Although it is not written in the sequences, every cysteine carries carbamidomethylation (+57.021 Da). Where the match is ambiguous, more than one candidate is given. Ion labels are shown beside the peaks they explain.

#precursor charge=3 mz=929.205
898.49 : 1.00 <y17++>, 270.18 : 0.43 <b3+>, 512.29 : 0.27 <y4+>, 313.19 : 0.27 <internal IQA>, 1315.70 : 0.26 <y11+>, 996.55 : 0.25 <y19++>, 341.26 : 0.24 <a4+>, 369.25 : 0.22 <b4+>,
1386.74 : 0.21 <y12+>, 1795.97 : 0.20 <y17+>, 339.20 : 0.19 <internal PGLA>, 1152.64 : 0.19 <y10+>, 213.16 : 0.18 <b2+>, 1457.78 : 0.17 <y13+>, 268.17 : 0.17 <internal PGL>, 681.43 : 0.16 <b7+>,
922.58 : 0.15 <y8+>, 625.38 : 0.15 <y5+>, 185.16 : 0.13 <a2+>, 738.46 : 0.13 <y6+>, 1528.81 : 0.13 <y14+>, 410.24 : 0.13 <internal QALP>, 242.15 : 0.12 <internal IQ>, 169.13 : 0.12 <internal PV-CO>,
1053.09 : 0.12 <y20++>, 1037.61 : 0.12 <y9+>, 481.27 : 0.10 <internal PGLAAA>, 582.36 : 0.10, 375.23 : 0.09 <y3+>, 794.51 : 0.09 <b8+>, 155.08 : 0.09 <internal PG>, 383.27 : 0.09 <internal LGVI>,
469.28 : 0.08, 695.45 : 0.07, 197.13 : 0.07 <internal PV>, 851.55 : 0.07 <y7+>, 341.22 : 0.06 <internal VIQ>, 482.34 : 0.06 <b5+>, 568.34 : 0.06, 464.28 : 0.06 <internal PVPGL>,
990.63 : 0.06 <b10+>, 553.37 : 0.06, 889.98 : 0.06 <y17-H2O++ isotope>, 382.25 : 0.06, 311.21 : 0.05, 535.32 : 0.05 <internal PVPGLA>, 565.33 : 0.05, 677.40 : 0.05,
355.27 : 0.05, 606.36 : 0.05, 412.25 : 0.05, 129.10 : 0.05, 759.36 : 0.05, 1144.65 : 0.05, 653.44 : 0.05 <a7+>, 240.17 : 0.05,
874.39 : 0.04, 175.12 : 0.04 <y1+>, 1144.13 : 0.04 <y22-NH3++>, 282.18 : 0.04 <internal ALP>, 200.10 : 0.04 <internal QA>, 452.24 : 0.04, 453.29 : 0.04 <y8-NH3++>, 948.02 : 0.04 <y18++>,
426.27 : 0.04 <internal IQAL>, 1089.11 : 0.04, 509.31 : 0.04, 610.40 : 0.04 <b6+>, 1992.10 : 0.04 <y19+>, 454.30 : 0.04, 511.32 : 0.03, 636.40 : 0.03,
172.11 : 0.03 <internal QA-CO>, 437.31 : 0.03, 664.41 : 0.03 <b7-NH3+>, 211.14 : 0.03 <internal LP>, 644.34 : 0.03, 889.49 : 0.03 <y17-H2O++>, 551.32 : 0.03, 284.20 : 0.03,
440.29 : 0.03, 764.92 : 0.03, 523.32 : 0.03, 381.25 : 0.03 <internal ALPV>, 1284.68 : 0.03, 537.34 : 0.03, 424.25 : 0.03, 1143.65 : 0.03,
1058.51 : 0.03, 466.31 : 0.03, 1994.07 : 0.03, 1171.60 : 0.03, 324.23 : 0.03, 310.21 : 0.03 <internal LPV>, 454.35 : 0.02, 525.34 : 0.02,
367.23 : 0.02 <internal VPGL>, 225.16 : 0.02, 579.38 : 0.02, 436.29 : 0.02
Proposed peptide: VLGVIQALPVPGLAAAYDDALLIHSLR
How sure: 99%
Other candidates: none close
PTMs: none; Elemental formula: C129H213N33O35; Monoisotopic mass: 2784.5902 Da; Source protein: Interferon-inducible GTPase 5 (IRGC, Q6NXR0); Taxon: Homo sapiens; Neutral mass: 2784.593 Da; Residues whose order the peaks leave open: V1-L2, P11-L13, S25-L26

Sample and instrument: Taxonomy: Homo sapiens. The fragmentation method was HCD.